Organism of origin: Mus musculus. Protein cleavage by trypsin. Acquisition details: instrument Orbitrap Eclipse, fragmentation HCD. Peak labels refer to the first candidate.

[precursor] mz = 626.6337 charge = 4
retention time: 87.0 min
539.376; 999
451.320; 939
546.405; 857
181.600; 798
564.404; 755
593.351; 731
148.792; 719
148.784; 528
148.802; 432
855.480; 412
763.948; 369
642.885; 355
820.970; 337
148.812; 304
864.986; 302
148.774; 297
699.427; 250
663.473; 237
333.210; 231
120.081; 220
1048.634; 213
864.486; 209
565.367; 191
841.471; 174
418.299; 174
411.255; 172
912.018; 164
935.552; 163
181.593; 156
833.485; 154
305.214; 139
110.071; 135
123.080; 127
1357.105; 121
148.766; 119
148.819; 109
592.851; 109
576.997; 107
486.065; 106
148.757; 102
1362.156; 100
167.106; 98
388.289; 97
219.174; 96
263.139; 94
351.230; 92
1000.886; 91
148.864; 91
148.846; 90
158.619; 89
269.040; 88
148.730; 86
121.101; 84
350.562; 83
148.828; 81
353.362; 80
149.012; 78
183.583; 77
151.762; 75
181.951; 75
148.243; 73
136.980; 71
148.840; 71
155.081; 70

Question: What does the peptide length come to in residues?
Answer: Residue count: 16.

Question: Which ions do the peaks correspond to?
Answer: 451.320 y1, 564.404 y2, 593.351 b7^2+, 855.480 b12-H2O^2+, 763.948 b10^2+, 642.885 b8^2+, 820.970 b11^2+, 864.986 b12^2+ iso1, 699.427 b9^2+, 663.473 y3, 120.081 imm F, 1048.634 b6, 864.486 b12^2+, 565.367 b2, 418.299 b1, 912.018 b13-H2O^2+, 935.552 b5, 305.214 intact tag, 110.071 imm H

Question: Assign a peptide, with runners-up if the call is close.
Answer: (+304.21)-LFLEQIHVLENSLVLK(+304.21)
Probability correct: 99%

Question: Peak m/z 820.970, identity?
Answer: m/z 820.970 is b11^2+: the first 11 residues (LFLEQIHVLEN), charge 2+.

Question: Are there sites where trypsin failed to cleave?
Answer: The peptide contains none.

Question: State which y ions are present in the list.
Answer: y1, y2 and y3.

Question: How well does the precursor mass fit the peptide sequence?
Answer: The calculated value is m/z 626.6340, and the resulting error is -0.6 ppm.